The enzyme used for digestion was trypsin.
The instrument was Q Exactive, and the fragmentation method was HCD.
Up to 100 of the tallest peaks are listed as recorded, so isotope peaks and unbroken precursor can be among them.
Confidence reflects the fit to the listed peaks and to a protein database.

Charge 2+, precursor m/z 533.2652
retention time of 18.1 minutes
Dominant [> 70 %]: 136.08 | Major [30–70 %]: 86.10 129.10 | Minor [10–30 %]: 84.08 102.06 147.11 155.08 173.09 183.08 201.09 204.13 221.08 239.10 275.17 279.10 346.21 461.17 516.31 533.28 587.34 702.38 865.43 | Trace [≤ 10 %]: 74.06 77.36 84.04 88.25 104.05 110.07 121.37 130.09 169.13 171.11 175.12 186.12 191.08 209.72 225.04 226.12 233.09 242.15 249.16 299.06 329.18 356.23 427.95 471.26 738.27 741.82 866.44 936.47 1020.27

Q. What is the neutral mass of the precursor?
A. 1064.516 Da, obtained as 2 × (m/z − 1.00728).

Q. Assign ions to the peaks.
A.
  136.08 imm. Y
  86.10 imm. L/I
  129.10 y(1)-18
  173.09 a(2)
  84.08 imm. K-17
  702.38 y(8)
  516.31 y(6)
  587.34 y(7)
  346.21 y(4)
  204.13 y(2)
  275.17 y(3)
  102.06 a(1)
  147.11 y(1)
  279.10 int YD
  183.08 b(2)-18
  201.09 b(2)
  461.17 b(4)-18
  865.43 y(9)
  84.04 imm. E-18
  130.09 y(1)-17
  186.12 y(2)-18
  866.44 y(9) 13C
  171.11 int GI
  242.15 int AGI
  936.47 y(10)
  329.18 y(4)-17

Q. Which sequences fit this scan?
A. EAYDAGIAAGK - 99%